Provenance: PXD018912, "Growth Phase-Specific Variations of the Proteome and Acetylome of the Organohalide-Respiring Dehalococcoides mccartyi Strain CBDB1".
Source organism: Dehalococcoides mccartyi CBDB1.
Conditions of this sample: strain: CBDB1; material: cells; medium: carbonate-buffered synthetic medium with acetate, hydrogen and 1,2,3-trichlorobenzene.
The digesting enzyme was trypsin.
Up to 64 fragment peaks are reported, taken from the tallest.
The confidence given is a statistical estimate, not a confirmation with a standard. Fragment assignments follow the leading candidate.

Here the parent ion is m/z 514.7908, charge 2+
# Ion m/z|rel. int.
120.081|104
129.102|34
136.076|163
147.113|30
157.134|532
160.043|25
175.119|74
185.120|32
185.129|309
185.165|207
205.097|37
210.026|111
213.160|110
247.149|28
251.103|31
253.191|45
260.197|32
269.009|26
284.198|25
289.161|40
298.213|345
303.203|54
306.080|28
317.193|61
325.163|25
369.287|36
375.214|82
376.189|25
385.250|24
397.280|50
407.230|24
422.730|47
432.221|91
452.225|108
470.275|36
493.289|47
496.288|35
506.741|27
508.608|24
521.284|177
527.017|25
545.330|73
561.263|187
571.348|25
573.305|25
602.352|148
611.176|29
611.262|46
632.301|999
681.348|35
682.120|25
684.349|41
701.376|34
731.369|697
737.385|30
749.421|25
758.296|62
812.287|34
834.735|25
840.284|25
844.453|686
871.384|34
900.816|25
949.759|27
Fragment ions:
mz,ion
157.13,a2
175.12,y1
185.13,b2
185.17,int(LV-CO)
213.16,int(LV)
284.20,int(LVA)
298.21,b3
317.19,y3
369.29,a4
397.28,b4
422.73,y8²⁺
432.22,y4
561.26,y5
632.30,y6
731.37,y7
844.45,y8
Proposed peptides:
* AILVAEDAAR (99%)
Mass error: +0.8 ppm | Matched intensity: 67% | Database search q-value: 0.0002 | Species: Dehalococcoides mccartyi | Precursor neutral mass: 1027.567 Da | Order not fixed by the main ion series: A1-I2